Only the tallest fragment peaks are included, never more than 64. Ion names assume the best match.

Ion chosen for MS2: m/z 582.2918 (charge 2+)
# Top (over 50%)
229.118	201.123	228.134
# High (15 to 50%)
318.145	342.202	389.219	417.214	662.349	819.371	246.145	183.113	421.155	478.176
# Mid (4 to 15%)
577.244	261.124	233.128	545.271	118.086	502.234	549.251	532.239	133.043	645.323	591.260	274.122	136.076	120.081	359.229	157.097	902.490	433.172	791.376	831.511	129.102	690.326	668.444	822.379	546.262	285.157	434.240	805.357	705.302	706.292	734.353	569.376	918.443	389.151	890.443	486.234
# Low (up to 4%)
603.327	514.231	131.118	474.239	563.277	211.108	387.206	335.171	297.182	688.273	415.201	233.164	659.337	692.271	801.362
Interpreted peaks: {"229.118": "b2", "201.123": "a2", "228.134": "y2-H2O", "318.145": "PYG internal", "342.202": "b3", "417.214": "PYGV internal", "662.349": "y6", "819.371": "b7", "246.145": "y2", "421.155": "C[Carbamidomethyl]PY internal", "478.176": "C[Carbamidomethyl]PYG internal", "261.124": "PY internal", "233.128": "PY-CO internal", "545.271": "PYGVQ internal", "118.086": "y1", "502.234": "b4", "133.043": "C(cam) immonium", "645.323": "y6-NH3", "274.122": "LC[Carbamidomethyl] internal", "136.076": "Y immonium", "157.097": "GV internal", "791.376": "a7", "129.102": "GV-CO internal", "822.379": "y7", "285.157": "GVQ internal", "805.357": "y7-NH3", "918.443": "b8", "890.443": "a8", "474.239": "a4", "211.108": "b2-H2O", "387.206": "LLC[Carbamidomethyl] internal", "801.362": "b7-H2O"}
Rank 1: DLLC[Carbamidomethyl]PYGVQV
Confidence: firm, 99%
PTMs: carbamidomethylation on C4
Molecular formula: C52H82N12O16S
Calculated monoisotopic mass: 1162.5692 Da
Bonds covered: 6 of 9
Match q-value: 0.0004
Observed mass: 1162.569 Da
Peptide ends: one end was not made by the enzyme

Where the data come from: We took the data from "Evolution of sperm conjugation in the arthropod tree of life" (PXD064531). Recorded for this sample: organism: Cuerna striata; material: spermatostyles (pooled from several males); extract: SDS-PAGE gel slice, in-gel tryptic digest; fraction: gel slice 3. Enzymatic digestion was performed using trypsin. Recorded on Orbitrap Fusion Lumos.